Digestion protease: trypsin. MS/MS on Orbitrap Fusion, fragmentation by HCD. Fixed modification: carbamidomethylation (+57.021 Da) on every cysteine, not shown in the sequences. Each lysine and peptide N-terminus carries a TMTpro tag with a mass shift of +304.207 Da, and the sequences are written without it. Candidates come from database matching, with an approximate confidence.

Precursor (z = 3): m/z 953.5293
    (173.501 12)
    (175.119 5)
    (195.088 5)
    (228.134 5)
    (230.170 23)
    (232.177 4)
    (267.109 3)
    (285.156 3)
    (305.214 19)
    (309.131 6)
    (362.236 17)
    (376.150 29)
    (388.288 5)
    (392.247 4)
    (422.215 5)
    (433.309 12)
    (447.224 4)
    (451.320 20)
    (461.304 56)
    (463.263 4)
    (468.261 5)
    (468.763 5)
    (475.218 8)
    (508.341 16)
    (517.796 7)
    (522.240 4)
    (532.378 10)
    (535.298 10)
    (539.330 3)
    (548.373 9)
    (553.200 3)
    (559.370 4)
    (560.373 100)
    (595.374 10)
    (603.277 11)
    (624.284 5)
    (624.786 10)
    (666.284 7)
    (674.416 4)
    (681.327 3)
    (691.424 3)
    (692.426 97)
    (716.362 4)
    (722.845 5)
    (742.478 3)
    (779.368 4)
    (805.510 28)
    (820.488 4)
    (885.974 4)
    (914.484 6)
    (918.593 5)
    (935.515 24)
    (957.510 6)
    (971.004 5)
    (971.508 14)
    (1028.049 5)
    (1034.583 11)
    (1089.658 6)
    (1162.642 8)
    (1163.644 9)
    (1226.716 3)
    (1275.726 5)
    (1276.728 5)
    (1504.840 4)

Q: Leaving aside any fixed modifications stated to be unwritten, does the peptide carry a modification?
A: None to report.

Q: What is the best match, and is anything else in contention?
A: GVVPYDVQIIDEHGNILPSGK
P(correct): 0.90
Not ruled out: nothing close

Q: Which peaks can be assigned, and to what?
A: 195.088 (HG internal); 228.134 (VQ internal); 267.109 (EH internal); 285.156 (GNI internal); 305.214 (whole tag); 309.131 (HGN internal); 362.236 (b1); 376.150 (PYD internal); 422.215 (HGNI internal); 433.309 (a2); 451.320 (y1); 461.304 (b2); 475.218 (VPYD internal); 508.341 (y2); 532.378 (a3); 560.373 (b3); 595.374 (y3); 603.277 (PYDVQ internal); 674.416 (y4-H2O); 692.426 (y4); 716.362 (PYDVQI internal); 805.510 (y5); 820.488 (b5); 918.593 (y6); 935.515 (b6); 971.004 (b15²⁺); 1034.583 (b7); 1089.658 (y8); 1162.642 (b8); 1163.644 (b8 M+1); 1226.716 (y9); 1275.726 (b9); 1276.728 (b9 M+1)

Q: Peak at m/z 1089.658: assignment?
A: The peak at m/z 1089.658 belongs to y8, i.e. the last 8 residues (GNILPSGK), charge 1+.